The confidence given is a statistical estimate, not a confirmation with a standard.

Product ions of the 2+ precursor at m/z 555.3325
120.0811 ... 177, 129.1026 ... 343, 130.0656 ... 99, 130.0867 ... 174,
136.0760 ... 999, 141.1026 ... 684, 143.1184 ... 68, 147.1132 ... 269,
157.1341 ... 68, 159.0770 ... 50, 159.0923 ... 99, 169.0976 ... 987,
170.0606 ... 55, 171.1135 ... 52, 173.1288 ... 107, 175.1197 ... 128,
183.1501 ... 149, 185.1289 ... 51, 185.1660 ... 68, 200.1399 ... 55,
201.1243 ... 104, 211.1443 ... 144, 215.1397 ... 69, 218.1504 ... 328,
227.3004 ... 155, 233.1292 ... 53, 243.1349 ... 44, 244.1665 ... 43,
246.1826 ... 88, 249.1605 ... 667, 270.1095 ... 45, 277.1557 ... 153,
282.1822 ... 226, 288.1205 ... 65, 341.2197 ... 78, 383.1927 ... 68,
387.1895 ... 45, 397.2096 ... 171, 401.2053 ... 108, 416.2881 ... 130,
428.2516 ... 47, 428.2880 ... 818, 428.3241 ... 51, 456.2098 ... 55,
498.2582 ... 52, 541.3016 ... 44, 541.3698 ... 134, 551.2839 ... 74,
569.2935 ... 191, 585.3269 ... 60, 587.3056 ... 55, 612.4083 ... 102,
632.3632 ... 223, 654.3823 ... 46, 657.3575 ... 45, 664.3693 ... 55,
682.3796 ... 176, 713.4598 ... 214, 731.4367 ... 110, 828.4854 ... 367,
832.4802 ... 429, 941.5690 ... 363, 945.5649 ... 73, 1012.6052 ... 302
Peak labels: 147.1132 = y1 +K, 218.1504 = y2 +A, 428.2880 = y4 +PI, 541.3698 = y5 +L, 612.4083 = y6 +A, 713.4598 = y7 +T, 828.4854 = y8 +D, 941.5690 = y9 +L, 1012.6052 = y10 +A, 169.0976 = b2 +PA, 282.1822 = b3 +L, 397.2096 = b4 +D, 498.2582 = b5 +T, 569.2935 = b6 +A, 682.3796 = b7 +L, 129.1026 = y1-H2O, 130.0867 = y1-NH3, 200.1399 = y2-H2O, 201.1243 = y2-NH3, 551.2839 = b6-H2O, 664.3693 = b7-H2O, 141.1026 = a2, 541.3016 = a6, 654.3823 = a7, 157.1341 = int. AL-CO, 183.1501 = int. LP-CO, 185.1289 = int. AL, 211.1443 = int. LP, 270.1095 = int. DTA-H2O, 288.1205 = int. DTA, 401.2053 = int. ALDT
Peptide: PALDTALPIAK
Chance of being right: 99%
Modifications: none; Calculated mass: 1108.6492 Da; Intensity explained: 60%; Observed mass: 1108.650 Da; Order taken from the database: P8-I9

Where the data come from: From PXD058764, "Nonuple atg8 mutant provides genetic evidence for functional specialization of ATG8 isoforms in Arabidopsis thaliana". The sample material stems from Arabidopsis thaliana. Recorded for this sample: strain: Col-0; material: seedlings, 7-day-old; extract: streptavidin pull-down of biotinylated proteins, on-bead trypsin digest. Proteolytic enzyme: trypsin. MS/MS on Orbitrap Exploris 480, fragmentation by HCD.